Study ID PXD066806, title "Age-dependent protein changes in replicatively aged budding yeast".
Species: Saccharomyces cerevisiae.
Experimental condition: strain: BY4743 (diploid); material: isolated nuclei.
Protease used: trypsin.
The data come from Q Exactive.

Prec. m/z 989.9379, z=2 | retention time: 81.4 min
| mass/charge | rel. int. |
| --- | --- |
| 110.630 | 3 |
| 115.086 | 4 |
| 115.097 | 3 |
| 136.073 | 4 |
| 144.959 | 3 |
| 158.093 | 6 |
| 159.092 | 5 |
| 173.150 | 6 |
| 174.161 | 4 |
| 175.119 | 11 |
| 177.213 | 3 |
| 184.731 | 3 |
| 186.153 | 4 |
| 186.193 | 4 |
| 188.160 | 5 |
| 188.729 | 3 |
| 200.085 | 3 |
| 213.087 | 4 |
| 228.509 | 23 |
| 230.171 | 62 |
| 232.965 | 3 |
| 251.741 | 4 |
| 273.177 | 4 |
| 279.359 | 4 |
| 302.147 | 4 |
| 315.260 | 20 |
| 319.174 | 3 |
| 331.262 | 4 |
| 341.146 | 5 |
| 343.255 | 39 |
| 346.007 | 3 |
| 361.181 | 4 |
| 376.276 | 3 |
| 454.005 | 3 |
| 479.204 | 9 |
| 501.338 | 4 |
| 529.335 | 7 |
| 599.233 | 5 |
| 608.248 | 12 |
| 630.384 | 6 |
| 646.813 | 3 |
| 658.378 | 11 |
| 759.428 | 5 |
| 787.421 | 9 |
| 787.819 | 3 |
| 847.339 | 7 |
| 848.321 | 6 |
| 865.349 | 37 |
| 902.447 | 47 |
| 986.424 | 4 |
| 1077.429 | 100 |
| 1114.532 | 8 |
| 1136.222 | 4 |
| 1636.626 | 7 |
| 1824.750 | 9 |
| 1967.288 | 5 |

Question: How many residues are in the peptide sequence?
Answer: 14 residues.

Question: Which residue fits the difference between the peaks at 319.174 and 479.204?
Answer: Gap of 160.030 observed, consistent with residue mass 160.031 for cysteine (C) with carbamidomethylation.

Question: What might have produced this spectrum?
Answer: {"[TMT6plex]-LWEEDPDQEEC[Carbamidomethyl]SGR": "99%"}

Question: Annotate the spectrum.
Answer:
175.119 → y1
319.174 → y3
479.204 → y4
608.248 → y5
865.349 → y7
1077.429 → y9
1636.626 → y13
343.255 → b1
529.335 → b2
658.378 → b3
787.421 → b4
902.447 → b5
1114.532 → b7
158.093 → y1-NH3
302.147 → y3-NH3
847.339 → y7-H2O
848.321 → y7-NH3
315.260 → a1
501.338 → a2
630.384 → a3
759.428 → a4
213.087 → int(DP)
341.146 → int(PDQ)
599.233 → int(PDQEE)
159.092 → imm W
230.171 → whole tag

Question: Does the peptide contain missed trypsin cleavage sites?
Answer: None.